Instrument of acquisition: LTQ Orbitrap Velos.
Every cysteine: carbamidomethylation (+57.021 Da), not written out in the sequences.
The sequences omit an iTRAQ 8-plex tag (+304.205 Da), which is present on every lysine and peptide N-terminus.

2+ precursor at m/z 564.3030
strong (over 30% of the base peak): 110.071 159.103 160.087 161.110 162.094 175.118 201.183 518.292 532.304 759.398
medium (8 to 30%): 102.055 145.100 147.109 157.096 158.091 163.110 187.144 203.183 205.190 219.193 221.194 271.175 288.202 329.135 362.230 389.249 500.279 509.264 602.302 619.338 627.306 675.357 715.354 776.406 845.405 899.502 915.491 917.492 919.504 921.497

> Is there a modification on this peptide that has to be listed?
Yes, namely oxidation on M2.

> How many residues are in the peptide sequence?
7 amino acid residues.

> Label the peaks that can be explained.
102.06 -> imm. E | 158.09 -> y1-NH3 | 175.12 -> y1 | 271.18 -> y2-NH3 | 288.20 -> y2 | 362.23 -> b1 | 389.25 -> y3 | 500.28 -> y4-H2O | 509.26 -> b2 | 518.29 -> y4 | 532.30 -> precursor-CH4SO++ | 619.34 -> y5 | 675.36 -> b4-CH4SO | 776.41 -> b5-CH4SO

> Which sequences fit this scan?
{"GM(+15.99)TETIR": "99%"}

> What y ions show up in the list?
y1, y2, y3, y4 and y5.

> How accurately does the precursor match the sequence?
Theory gives m/z 564.3052; the error is then -4.0 ppm.

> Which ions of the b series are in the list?
b1 and b2.